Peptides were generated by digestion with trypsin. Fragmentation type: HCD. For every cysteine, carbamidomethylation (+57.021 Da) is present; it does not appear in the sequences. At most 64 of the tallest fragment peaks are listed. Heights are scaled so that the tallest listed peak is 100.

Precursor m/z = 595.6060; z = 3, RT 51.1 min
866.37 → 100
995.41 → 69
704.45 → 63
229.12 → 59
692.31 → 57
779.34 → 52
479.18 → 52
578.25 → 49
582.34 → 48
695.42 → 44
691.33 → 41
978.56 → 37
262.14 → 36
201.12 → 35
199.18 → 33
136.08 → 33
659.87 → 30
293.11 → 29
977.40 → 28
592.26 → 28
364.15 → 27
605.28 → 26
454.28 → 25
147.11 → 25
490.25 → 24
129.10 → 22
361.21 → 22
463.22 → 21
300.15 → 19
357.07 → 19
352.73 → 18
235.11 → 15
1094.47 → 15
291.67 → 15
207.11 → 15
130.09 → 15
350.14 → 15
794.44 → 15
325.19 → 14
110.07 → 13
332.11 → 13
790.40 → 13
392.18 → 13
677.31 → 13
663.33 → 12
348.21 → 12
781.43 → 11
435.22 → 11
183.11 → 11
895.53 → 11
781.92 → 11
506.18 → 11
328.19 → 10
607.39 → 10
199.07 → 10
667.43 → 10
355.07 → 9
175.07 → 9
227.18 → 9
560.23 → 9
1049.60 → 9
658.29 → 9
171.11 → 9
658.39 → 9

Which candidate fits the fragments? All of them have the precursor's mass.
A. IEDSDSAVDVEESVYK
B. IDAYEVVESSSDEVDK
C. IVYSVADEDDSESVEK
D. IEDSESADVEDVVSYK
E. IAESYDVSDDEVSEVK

Option: B; peptide: IDAYEVVESSSDEVDK. Series b and y, matched ions: 1 for A, 16 for B, 1 for C, 1 for D and 1 for E.

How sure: 0.99
Interpreted peaks: 147.11 (y1), 262.14 (y2), 361.21 (y3), 490.25 (y4), 605.28 (y5), 692.31 (y6), 779.34 (y7), 866.37 (y8), 995.41 (y9), 1094.47 (y10), 229.12 (b2), 300.15 (b3), 463.22 (b4), 592.26 (b5), 691.33 (b6), 790.40 (b7), 129.10 (y1-H2O), 130.09 (y1-NH3), 977.40 (y9-H2O), 201.12 (a2), 435.22 (a4), 663.33 (a6), 175.07 (int SS), 207.11 (int AY-CO), 235.11 (int AY), 293.11 (int YE), 328.19 (int EVV), 332.11 (int SDE), 350.14 (int DAY), 364.15 (int AYE), 392.18 (int YEV), 479.18 (int DAYE), 136.08 (imm(Y))